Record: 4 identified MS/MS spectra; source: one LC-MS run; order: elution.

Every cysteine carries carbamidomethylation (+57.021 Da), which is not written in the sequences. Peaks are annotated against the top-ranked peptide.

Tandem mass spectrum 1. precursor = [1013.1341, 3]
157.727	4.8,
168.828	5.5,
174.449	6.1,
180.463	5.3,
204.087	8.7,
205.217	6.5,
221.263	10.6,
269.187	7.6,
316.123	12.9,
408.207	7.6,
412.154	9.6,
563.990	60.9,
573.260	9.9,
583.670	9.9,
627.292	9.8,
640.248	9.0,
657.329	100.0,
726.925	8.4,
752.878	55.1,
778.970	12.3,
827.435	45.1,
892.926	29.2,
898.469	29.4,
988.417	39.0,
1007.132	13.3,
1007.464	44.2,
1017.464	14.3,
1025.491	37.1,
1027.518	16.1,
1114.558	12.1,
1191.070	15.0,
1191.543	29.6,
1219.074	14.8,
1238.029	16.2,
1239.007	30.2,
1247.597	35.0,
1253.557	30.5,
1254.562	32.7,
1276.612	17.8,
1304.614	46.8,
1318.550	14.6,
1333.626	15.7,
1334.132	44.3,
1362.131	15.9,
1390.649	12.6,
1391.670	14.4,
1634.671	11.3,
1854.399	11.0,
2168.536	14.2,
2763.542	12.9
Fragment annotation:
- y6, 657.329
- y8, 827.435
- y9, 898.469
- y10, 1027.518
- y11, 1114.558
- y17^2, 892.926
- y20^2, 1025.491
- y24^2, 1219.074
- y25^2, 1247.597
- y27^2, 1304.614
- b5, 316.123
- b14, 988.417
- b17, 1253.557
- b17^2, 627.292
- b7-H2O, 412.154
- b11-H2O, 640.248
- precursor-H2O^3, 1007.132
- precursor-NH3^3, 1007.464
- b17 13C, 1254.562
Proposed peptides:
1. GGGSGGGGGGGSSRPPAPQENTTSEAGLPQGEAR - 90%
Modifications: none
Bonds covered: 11 of 33
Protein match: RNA-binding protein Raly (RALY, Q9UKM9)
Protein positions: 241-274
Species: Homo sapiens
Stretches of unproven order: G1-G5, G11-R14, P15-A17, P18-T23, G27-L28, P29-R34

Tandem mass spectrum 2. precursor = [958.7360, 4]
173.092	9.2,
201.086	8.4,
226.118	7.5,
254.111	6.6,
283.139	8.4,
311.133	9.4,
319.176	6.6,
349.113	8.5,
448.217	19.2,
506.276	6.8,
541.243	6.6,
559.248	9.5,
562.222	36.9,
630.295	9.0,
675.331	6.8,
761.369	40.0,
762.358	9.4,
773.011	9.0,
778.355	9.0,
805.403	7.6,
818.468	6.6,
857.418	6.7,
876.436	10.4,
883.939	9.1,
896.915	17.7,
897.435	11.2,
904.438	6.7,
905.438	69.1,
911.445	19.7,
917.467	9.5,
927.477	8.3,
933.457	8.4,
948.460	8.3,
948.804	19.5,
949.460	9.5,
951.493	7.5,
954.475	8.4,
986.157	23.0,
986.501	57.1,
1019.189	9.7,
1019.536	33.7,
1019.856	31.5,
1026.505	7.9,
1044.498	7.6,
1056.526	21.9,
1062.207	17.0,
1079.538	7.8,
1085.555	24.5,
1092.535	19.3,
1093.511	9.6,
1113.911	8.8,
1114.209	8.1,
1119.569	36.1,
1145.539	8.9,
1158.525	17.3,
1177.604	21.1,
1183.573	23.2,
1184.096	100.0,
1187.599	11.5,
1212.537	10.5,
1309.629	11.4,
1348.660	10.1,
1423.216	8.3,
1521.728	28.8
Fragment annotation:
- y10, 1212.537
- y13, 1521.728
- y13^2, 761.369
- y22^2, 1183.573
- y26^3, 948.460
- y27^3, 986.157
- y28^3, 1019.189
- y30^3, 1085.555
- b2, 201.086
- b32^3, 1114.209
- y17-H2O^2, 933.457
- b3-H2O, 254.111
- b4-H2O, 311.133
- b6-H2O, 559.248
- b7-H2O, 630.295
- b9-H2O, 857.418
- a2, 173.092
- internal-PGQ, 283.139
- internal-FTAQ, 448.217
Proposed peptides:
1. EAAGFTAQVIILNHPGQISAGYAPVLDCHTAHIACK as its M+1 isotope - 90%
Modifications: only the fixed ones
Bonds covered: 9 of 35
Protein match: Elongation factor 1-alpha 1 (EEF1A1, P68104)
Protein positions: 336-371
Species: Homo sapiens
Stretches of unproven order: E1-A2, A3-T6, A7-Q8, I11-H14, P15-A23, P24-L26, D27-H32, I33-K36

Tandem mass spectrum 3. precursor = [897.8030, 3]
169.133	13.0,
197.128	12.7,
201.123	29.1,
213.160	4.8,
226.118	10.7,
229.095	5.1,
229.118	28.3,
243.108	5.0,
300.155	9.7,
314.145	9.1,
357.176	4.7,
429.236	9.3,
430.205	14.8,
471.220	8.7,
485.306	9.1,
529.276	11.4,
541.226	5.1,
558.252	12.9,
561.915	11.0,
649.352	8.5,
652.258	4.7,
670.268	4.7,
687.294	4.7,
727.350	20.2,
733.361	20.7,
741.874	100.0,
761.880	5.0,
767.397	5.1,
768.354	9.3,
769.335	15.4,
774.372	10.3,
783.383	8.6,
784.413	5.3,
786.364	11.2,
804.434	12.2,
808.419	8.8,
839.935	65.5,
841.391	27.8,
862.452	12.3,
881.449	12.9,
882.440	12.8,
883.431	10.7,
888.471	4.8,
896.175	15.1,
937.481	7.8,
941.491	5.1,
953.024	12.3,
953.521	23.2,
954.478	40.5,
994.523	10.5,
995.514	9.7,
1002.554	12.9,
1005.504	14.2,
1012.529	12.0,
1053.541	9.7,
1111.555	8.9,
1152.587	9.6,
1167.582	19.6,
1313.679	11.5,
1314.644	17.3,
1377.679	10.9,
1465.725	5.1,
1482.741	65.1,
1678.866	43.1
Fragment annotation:
- y8, 727.350
- y9, 841.391
- y10, 954.478
- y11, 1053.541
- y12, 1167.582
- y13, 1314.644
- y15, 1482.741
- y15^2, 741.874
- y17, 1678.866
- y17^2, 839.935
- y19^2, 953.024
- y20^2, 1002.554
- b2, 229.118
- b3, 300.155
- b4, 357.176
- b5, 471.220
- b6, 558.252
- b7, 687.294
- b8, 786.364
- b10, 1012.529
- y15-NH3, 1465.725
- y15-NH3^2, 733.361
- b6-NH3, 541.226
- b7-NH3, 670.268
- b8-H2O, 768.354
- b8-NH3, 769.335
- b10-H2O, 994.523
- a2, 201.123
- internal-PV-CO, 169.133
- internal-PV, 197.128
- internal-VI, 213.160
- internal-NGG, 229.095
- internal-AGN, 243.108
- internal-SEVI, 429.236
- internal-PAFN, 430.205
- internal-PAFNV, 529.276
- y19^2 13C, 953.521
Proposed peptides:
1. DLAGNSEVILPVPAFNVINGGSHAGNK as its M+1 isotope - 90%
Modifications: none
Bonds covered: 15 of 26
Protein match: Alpha-enolase (ENO1, P06733)
Protein positions: 136-162
Species: Homo sapiens
Stretches of unproven order: D1-L2, P11-V12, P13-A14, G20-K27

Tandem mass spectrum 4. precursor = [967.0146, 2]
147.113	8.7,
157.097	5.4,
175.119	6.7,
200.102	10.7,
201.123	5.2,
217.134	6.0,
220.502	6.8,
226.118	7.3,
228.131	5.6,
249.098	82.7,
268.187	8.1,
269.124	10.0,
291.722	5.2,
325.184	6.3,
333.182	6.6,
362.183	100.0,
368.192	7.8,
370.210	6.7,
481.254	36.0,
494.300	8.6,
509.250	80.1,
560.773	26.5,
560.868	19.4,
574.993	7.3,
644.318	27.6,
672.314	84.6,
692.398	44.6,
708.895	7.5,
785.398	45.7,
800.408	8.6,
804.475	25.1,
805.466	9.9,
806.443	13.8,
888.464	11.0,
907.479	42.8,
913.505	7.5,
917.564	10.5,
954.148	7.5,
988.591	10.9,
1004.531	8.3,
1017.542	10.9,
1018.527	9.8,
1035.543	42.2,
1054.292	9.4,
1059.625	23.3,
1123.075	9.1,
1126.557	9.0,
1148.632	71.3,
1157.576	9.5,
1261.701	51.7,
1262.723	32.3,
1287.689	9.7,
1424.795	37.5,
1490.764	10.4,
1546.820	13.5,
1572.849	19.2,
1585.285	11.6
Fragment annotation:
- y1, 147.113
- y4, 494.300
- y6, 692.398
- y7, 806.443
- y8, 907.479
- y9, 1035.543
- y10, 1148.632
- y11, 1261.701
- y12, 1424.795
- b2, 249.098
- b3, 362.183
- b4, 509.250
- b5, 672.314
- b6, 785.398
- y2-NH3, 201.123
- y9-H2O, 1017.542
- y9-NH3, 1018.527
- a4, 481.254
- a5, 644.318
Proposed peptides:
1. (pyro)-QHLFYLLQTNPTYLAK - 99%
Modifications: cyclisation to pyroglutamate on the N-terminus
Bonds covered: 11 of 15
Protein match: Ras GTPase-activating-like protein IQGAP1 (IQGAP1, P46940)
Protein positions: 973-988
Species: Homo sapiens
Stretches of unproven order: Q1-H2, P11-T12, Y13-A15

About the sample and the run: In terms of species, the sample is from Homo sapiens. Conditions of this sample: strain: NB4; material: cells; medium: RPMI-1640; method: label-free nanoLC-MS/MS, Q Exactive, Top10 HCD. Fragmented using HCD.